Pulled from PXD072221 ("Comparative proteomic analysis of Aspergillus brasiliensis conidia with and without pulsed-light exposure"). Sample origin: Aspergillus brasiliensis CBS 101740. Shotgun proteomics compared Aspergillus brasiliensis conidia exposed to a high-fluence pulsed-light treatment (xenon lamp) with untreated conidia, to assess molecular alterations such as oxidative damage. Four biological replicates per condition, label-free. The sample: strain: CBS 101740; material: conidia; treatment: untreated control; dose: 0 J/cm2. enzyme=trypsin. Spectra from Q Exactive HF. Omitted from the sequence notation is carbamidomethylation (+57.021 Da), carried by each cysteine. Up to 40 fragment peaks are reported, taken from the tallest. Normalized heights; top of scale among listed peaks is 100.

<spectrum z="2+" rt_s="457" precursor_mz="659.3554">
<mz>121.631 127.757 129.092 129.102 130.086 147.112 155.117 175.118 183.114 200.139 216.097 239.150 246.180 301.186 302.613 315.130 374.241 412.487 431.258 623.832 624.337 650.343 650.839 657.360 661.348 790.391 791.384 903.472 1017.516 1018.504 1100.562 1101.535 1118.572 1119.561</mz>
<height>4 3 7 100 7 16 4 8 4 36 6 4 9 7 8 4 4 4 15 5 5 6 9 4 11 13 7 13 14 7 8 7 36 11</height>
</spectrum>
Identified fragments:
mz,ion
129.102,y1-H2O
130.086,y1-NH3
147.112,y1
183.114,b2-NH3
200.139,b2
216.097,int TN
246.180,y2
301.186,b3
315.130,int EGQ
374.241,y3
431.258,y4
623.832,y11 2+
624.337,y11 2+ iso1
650.343,parent-H2O 2+
650.839,parent-NH3 2+
657.360,b6
661.348,y6
790.391,y7
903.472,y8
1017.516,y9
1100.562,y10-H2O
1101.535,y10-NH3
1118.572,y10
Match: AKTNLETEGQVK
Reliability: 0.99
PTMs: none | Elemental formula: C55H96N16O21 | Mass error: +2.0 ppm | Matched intensity: 84% | Bonds covered: 10 of 11 | Taxon: Aspergillus brasiliensis